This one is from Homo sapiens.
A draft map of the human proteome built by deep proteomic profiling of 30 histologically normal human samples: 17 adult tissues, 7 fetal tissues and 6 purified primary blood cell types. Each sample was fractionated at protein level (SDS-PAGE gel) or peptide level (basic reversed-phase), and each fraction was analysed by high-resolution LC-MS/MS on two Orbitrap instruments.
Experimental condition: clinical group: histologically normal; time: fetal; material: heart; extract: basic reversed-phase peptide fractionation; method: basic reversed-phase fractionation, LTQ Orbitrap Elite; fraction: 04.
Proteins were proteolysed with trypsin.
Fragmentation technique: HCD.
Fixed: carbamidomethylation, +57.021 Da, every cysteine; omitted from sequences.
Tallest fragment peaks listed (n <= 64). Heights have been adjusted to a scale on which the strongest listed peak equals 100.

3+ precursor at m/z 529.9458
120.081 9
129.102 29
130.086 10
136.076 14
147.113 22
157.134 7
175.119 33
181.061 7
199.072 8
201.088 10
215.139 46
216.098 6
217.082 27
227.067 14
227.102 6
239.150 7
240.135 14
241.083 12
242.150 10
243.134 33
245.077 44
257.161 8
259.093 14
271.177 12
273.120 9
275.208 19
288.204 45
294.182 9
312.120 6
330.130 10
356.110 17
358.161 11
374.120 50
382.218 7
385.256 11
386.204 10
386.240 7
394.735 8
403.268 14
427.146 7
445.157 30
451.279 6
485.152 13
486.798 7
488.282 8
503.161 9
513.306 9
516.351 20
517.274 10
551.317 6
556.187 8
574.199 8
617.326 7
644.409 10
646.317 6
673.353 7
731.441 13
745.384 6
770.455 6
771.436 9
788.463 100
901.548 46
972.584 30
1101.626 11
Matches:
1) IEDEQ[+0.9840]ALGSQLQKK 0.99
Backbone bonds with an ion: 12 of 13
Neutral mass: 1586.816 Da
Order not shown by the fragments: I1-E2
Explained peaks:
| m/z | ion |
|---|---|
| 129.102 | y1-H2O |
| 130.086 | y1-NH3 |
| 147.113 | y1 |
| 201.088 | internal Q[+0.9840]A |
| 215.139 | a2 |
| 216.098 | internal SQ |
| 217.082 | internal ED-CO |
| 227.067 | internal ED-H2O |
| 241.083 | internal EQ[+0.9840]-H2O |
| 242.150 | internal QL |
| 243.134 | b2 |
| 245.077 | internal ED |
| 257.161 | internal QK |
| 259.093 | internal EQ[+0.9840] |
| 273.120 | internal GSQ |
| 275.208 | y2 |
| 312.120 | internal EQ[+0.9840]A-H2O |
| 330.130 | internal EQ[+0.9840]A |
| 356.110 | internal EDE-H2O |
| 358.161 | b3 |
| 374.120 | internal EDE |
| 385.256 | y3-H2O |
| 386.204 | internal LGSQ |
| 386.240 | y3-NH3 |
| 394.735 | y7 2+ |
| 403.268 | y3 |
| 445.157 | internal DEQ[+0.9840]A |
| 451.279 | y8 2+ |
| 486.798 | y9 2+ |
| 503.161 | internal EDEQ[+0.9840] |
| 516.351 | y4 |
| 551.317 | y10 2+ |
| 644.409 | y5 |
| 673.353 | y12 2+ |
| 731.441 | y6 |
| 770.455 | y7-H2O |
| 771.436 | y7-NH3 |
| 788.463 | y7 |
| 901.548 | y8 |
| 972.584 | y9 |
| 1101.626 | y10 |